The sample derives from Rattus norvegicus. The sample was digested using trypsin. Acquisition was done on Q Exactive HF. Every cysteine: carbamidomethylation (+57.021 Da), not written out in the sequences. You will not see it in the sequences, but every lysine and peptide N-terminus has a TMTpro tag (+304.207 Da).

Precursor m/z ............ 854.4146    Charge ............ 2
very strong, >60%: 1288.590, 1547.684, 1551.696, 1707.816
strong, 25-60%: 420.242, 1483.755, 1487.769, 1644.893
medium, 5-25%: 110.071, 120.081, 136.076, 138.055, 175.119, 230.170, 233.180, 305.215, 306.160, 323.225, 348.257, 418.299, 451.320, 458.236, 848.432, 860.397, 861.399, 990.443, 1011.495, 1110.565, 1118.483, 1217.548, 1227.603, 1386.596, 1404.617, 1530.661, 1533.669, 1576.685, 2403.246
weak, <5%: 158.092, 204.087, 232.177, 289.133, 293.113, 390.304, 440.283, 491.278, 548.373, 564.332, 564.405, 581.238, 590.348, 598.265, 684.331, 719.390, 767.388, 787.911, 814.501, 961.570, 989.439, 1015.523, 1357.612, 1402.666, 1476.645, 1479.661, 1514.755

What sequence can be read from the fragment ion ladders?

Taking the precursor at m/z 854.4146 with its charge of 2+, we get a neutral mass of 1706.815 Da.

Reading the y ions from the C-terminus, with water plus a proton (19.018) as the start:
y1 175.119: +156.101 = R
y2 306.160: +131.041 = M
y4 598.265: +292.105 = perhaps E + Y (order unknown)
y6 860.397: +262.132 = perhaps V + Y (order unknown)
y7 989.439: +129.042 = E
y8 1118.483: +129.044 = E
y9 1217.548: +99.065 = V
y10 1288.590: +71.042 = A
Difference between MH+ and the last y ion: 419.23 = a gap consistent with D, after taking off the terminal +304.21

b-ion ladder, read starting at the N-terminus, from a single proton (1.007):
b1 420.242: +419.235 = a gap consistent with D, after taking off the terminal +304.21
b2 491.278: +71.036 = A
b3 590.348: +99.070 = V
b4 719.390: +129.042 = E
b5 848.432: +129.042 = E
b6 1011.495: +163.063 = Y
b7 1110.565: +99.070 = V
b9 1402.666: +292.101 = perhaps E + Y (order unknown)
Subtract the last b ion from the whole peptide (MH+, less water): 287.15 = perhaps M + R, or T + W (order unknown)

Result: [419.235 Da]AVEEYV[292.101 Da]MR, incomplete where a mass is shown.

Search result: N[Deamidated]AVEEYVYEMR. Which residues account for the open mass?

419.235 = [TMTpro]-N[Deamidated] (calculated 419.234)
292.101 = YE (calculated 292.106)
Peptide mass: 1706.815 Da (calculated).

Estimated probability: 99%
Annotated peaks: y1 175.12, y2 306.16, y4 598.27, y6 860.40, y7 989.44, y8 1118.48, y9 1217.55, y10 1288.59, b1 420.24, b2 491.28, b3 590.35, b4 719.39, b5 848.43, b6 1011.50, b7 1110.57, b9 1402.67, y1-NH3 158.09, y2-NH3 289.13, y4-NH3 581.24, parent 1707.82, imm. Y 136.08, tag ion 305.22